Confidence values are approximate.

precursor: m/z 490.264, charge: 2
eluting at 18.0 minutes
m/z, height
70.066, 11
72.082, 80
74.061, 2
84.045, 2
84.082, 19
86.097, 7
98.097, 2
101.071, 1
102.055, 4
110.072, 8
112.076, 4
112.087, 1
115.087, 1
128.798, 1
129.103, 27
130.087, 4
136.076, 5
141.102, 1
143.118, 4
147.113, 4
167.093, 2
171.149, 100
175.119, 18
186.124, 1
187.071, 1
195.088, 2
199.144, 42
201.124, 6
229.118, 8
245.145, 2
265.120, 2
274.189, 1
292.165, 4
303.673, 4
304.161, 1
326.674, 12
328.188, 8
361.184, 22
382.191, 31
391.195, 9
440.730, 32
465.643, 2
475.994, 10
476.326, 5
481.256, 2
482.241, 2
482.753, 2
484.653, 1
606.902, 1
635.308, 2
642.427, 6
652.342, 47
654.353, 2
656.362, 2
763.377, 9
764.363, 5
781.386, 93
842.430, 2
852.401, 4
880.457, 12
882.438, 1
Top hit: VVEYKGER
Match confidence: near certain, 99%
PTMs: none
Chemical formula: C43H70N12O14
Theoretical neutral mass: 978.5134 Da
Cleavages seen: 7 of 7
Residues whose order the peaks leave open: none
Matched peaks: {"imm V": 72.082, "imm E-H2O": 84.045, "imm K-NH3": 84.082, "imm E": 102.055, "imm R-NH3": 112.087, "imm Y": 136.076, "a2+": 171.149, "y1+": 175.119, "int KG": 186.124, "int GE": 187.071, "b2+": 199.144, "int VE-CO": 201.124, "int VE": 229.118, "y4++": 245.145, "int YK": 292.165, "y2+": 304.161, "y5++": 326.674, "b3+": 328.188, "y3+": 361.184, "y6-H2O++": 382.191, "y6++": 391.195, "y7++": 440.730, "p-H2O++": 481.256, "y5+": 652.342, "y6-H2O+": 763.377, "y6-NH3+": 764.363, "y6+": 781.386, "y7+": 880.457}

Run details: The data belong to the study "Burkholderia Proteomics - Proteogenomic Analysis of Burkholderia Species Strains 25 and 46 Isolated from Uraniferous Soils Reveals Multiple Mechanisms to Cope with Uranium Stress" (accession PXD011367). Derived from Burkholderia sp. H5.7(2011). The sample: strain: SRS-46; genome: SAMN08567954; material: cells; treatment: untreated (no uranium); dose: 0 µM uranium; time: 1 day; medium: 4 M medium with 0.04% yeast extract. Protease: trypsin. What were the spectra measured on? Q Exactive.